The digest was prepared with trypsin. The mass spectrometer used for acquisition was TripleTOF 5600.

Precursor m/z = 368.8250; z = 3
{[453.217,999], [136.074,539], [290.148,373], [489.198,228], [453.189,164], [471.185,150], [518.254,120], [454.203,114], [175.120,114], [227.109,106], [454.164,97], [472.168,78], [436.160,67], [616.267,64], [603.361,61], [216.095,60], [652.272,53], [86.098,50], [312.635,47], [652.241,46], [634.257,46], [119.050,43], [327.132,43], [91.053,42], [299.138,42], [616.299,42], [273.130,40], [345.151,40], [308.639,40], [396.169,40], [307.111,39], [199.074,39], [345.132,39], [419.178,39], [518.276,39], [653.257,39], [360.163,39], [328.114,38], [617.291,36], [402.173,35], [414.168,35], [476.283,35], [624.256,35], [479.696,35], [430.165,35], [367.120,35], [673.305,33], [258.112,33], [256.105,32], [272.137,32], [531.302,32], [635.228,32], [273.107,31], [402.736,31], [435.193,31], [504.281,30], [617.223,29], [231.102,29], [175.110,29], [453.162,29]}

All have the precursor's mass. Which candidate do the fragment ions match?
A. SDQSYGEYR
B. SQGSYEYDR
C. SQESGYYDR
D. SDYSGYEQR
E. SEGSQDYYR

Candidate C, SQESGYYDR.

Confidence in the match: 98%
Fragment matches:
* 136.074 = Y immonium
* 175.120 = y1
* 199.074 = b2-NH3
* 216.095 = b2
* 227.109 = y3^2
* 258.112 = int QE
* 272.137 = y2-H2O
* 290.148 = y2
* 308.639 = y4^2
* 327.132 = b3-H2O
* 328.114 = b3-NH3
* 414.168 = b4-H2O
* 435.193 = y3-H2O
* 453.217 = y3
* 471.185 = b5-H2O
* 472.168 = b5-NH3
* 489.198 = b5
* 616.267 = y4
* 634.257 = b6-H2O
* 635.228 = b6-NH3
* 652.272 = b6
* 673.305 = y5